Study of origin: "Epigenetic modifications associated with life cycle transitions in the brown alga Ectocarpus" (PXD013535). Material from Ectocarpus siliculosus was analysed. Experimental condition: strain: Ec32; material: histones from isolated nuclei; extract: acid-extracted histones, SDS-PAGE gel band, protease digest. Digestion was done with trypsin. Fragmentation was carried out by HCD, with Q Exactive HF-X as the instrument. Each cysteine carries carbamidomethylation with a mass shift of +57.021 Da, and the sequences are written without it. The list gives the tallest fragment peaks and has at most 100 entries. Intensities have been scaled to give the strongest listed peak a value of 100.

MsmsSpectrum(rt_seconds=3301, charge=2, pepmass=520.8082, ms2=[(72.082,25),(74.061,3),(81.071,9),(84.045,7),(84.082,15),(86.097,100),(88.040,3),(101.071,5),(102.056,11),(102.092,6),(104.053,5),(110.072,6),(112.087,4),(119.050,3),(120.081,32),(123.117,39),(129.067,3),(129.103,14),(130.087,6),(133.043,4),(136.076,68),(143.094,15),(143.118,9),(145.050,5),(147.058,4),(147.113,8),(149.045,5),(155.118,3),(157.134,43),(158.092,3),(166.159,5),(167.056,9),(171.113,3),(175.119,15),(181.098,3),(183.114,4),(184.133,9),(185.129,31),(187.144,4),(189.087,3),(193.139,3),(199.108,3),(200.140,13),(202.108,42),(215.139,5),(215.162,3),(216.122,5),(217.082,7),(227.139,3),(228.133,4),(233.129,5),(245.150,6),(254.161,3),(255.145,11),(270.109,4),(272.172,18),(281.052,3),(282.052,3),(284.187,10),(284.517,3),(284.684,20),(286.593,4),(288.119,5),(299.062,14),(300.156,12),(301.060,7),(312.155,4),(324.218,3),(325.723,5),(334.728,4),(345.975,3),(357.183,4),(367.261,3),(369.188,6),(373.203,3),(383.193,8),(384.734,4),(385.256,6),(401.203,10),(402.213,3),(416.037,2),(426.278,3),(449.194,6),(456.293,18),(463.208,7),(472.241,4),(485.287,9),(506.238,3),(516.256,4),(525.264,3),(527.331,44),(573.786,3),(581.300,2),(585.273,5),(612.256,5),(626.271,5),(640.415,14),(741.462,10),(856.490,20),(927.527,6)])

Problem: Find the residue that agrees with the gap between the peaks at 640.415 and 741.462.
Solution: The interval measures 101.047 and matches threonine (T), residue mass 101.048.

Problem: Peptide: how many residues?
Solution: The peptide has 10 residues.

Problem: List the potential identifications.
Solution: LADTLAAIPR
Confidence: 0.99
Not ruled out: none

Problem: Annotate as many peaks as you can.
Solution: 175.119 -> y1, 272.172 -> y2, 385.256 -> y3, 456.293 -> y4, 527.331 -> y5, 640.415 -> y6, 741.462 -> y7, 856.490 -> y8, 927.527 -> y9, 185.129 -> b2, 300.156 -> b3, 401.203 -> b4, 158.092 -> y1-NH3, 254.161 -> y2-H2O, 255.145 -> y2-NH3, 383.193 -> b4-H2O, 157.134 -> a2, 270.109 -> int. ADT-H2O, 288.119 -> int. ADT, 74.061 -> Imm-T, 86.097 -> Imm-L/I, 88.040 -> Imm-D, 112.087 -> Imm-R-NH3